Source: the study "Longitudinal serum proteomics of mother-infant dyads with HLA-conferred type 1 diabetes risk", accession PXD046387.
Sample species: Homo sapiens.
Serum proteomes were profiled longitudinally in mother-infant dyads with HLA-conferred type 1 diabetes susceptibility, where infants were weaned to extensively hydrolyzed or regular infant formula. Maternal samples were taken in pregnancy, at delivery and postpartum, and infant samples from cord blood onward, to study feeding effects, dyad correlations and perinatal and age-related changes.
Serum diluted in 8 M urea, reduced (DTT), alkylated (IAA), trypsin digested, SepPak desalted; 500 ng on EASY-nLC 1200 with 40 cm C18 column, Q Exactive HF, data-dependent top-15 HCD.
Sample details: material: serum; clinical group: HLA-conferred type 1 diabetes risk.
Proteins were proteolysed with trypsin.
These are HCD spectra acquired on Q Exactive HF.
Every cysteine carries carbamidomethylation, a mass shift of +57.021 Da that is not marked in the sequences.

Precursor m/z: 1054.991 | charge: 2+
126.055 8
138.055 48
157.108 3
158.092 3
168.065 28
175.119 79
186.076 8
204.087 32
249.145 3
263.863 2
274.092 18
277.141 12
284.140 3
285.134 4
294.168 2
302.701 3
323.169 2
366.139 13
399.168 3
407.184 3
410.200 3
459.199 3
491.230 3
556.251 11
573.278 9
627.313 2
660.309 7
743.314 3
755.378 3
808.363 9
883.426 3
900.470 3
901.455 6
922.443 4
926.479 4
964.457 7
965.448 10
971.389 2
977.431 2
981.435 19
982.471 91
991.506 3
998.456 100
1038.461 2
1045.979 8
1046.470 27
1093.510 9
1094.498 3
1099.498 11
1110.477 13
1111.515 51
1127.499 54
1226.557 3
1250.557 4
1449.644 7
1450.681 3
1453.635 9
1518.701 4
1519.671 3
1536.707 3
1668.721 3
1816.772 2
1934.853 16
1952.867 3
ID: RHFWQQDEPPQSPWDR (very high, 99%)
Molecular formula: C95H129N29O27
Theoretical neutral mass: 2107.9613 Da
Explained intensity: 71%
Protein's organism: Homo sapiens
Observed mass: 2107.967 Da
Cleavage: one end was not made by the enzyme
Assignments: y1-H2O (157.108), y1-NH3 (158.092), y1 (175.119), b2-NH3 (277.141), internal-PW (284.140), internal-HF (285.134), b2 (294.168), internal-PPQ (323.169), internal-PWD (399.168), internal-PPQS (410.200), y3-NH3 (459.199), y4-NH3 (556.251), y4 (573.278), b4 (627.313), y5 (660.309), b5 (755.378), b6 (883.426), y8-H2O (964.457), y8-NH3 (965.448), b7-NH3 (981.435), y8 (982.471), b7 (998.456), precursor-H2O 2+ (1045.979), precursor-NH3 2+ (1046.470), y9-H2O (1093.510), y9-NH3 (1094.498), a8 (1099.498), b8-NH3 (1110.477), y9 (1111.515), b8 (1127.499), b12-H2O (1518.701), b12-NH3 (1519.671), b12 (1536.707), y13 (1668.721), b15 (1934.853), y15 (1952.867)